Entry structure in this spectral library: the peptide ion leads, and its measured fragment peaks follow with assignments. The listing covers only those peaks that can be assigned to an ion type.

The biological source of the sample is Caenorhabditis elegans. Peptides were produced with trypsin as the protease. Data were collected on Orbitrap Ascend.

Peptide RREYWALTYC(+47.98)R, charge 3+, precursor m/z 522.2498
[774.349 5] = y6
[703.305 9] = y5
[620.317 35] = b9^2
[590.224 22] = y4
[588.290 4] = b4-NH3
[538.786 31] = b8^2
[529.779 6] = b8-H2O^2
[516.242 16] = precursor-H2O^3
[489.178 14] = y3
[488.262 48] = b7^2
[431.719 36] = b6^2
[396.201 15] = b5^2
[326.113 33] = y2
[221.630 6] = b3^2
[175.119 100] = y1
[159.091 4] = immonium W
[158.092 7] = y1-NH3
[136.076 6] = immonium Y
[102.055 4] = immonium E
Reliability: good, 90%